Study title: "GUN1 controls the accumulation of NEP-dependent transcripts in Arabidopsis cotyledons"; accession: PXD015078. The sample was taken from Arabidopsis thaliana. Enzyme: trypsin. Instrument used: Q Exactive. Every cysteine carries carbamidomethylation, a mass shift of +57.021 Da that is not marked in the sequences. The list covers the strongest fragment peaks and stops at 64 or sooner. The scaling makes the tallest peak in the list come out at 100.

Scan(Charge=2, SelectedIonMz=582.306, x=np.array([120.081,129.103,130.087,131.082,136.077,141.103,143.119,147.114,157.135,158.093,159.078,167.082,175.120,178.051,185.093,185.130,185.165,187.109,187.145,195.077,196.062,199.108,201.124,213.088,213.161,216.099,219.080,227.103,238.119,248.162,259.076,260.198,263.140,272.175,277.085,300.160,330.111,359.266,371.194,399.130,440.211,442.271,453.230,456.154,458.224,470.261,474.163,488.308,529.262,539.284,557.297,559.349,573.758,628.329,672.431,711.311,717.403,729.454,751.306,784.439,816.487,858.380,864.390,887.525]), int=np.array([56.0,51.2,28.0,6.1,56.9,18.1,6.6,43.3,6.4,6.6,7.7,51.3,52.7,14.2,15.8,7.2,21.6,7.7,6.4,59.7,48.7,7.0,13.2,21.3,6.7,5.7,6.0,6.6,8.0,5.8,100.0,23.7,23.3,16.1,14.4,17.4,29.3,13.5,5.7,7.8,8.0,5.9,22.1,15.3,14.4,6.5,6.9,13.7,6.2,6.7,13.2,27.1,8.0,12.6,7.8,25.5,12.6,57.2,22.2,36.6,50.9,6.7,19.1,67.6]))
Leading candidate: EM[+15.9949]ASGLAEVIK (99%)
Mods: oxidation on M2
Formula: C49H86N12O18S
Theoretical neutral mass: 1162.5904 Da
Matched intensity: 41%
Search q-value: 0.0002
Precursor neutral mass: 1162.597 Da
Explained peaks: y1 = 147.11 | y2 = 260.20 | y3 = 359.27 | y4 = 488.31 | y5 = 559.35 | y6 = 672.43 | y7 = 729.45 | y8 = 816.49 | y9 = 887.53 | b2 = 277.09 | y1-H2O = 129.10 | y1-NH3 = 130.09 | b2-CH4SO = 213.09 | b2-H2O = 259.08 | b3-H2O = 330.11 | b5-H2O = 474.16 | internal-ASG = 216.10 | internal-GLAE = 371.19